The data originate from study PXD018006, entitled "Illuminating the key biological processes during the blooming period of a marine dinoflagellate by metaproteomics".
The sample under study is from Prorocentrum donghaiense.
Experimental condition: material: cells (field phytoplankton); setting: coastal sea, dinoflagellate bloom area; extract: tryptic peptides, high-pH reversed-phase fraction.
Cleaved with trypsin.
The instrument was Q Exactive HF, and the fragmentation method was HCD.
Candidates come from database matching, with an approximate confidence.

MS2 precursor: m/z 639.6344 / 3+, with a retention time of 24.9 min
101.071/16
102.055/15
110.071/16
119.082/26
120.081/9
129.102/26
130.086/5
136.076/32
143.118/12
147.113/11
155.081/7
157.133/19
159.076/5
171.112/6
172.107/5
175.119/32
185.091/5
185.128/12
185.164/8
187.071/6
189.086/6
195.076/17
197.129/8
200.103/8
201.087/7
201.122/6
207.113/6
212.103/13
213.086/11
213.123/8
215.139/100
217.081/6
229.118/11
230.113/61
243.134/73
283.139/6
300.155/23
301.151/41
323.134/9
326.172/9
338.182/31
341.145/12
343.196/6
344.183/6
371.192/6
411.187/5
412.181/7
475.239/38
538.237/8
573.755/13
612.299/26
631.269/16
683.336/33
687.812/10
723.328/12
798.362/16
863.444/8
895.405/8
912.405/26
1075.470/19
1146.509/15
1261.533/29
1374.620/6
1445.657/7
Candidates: {"LETQAIDAYNDAHHYR": "99%"}
Modifications: none; Share of listed intensity explained: 78%; Bonds covered: 14 of 15; Measured neutral mass: 1915.881 Da; Residues the ladder does not order: L1-E2
Peak annotations:
m/z 175.119: y_1+
m/z 338.182: y_2+
m/z 475.239: y_3+
m/z 612.299: y_4+
m/z 683.336: y_5+
m/z 798.362: y_6+
m/z 912.405: y_7+
m/z 1075.470: y_8+
m/z 538.237: y_8++
m/z 1146.509: y_9+
m/z 573.755: y_9++
m/z 1261.533: y_10+
m/z 631.269: y_10++
m/z 1374.620: y_11+
m/z 687.812: y_11++
m/z 1445.657: y_12+
m/z 723.328: y_12++
m/z 243.134: b_2+
m/z 344.183: b_3+
m/z 326.172: b_3-H2O+
m/z 215.139: a_2+
m/z 157.133: AI-CO internal
m/z 159.076: DA-CO internal
m/z 172.107: QA-CO internal
m/z 185.128: AI internal
m/z 187.071: DA internal
m/z 200.103: QA internal
m/z 201.122: ID-CO internal
m/z 212.103: TQ-H2O internal
m/z 229.118: ID internal
m/z 230.113: TQ internal
m/z 283.139: TQA-H2O internal
m/z 300.155: AID internal
m/z 301.151: TQA internal
m/z 371.192: AIDA internal
m/z 101.071: immonium Q
m/z 102.055: immonium E
m/z 110.071: immonium H
m/z 136.076: immonium Y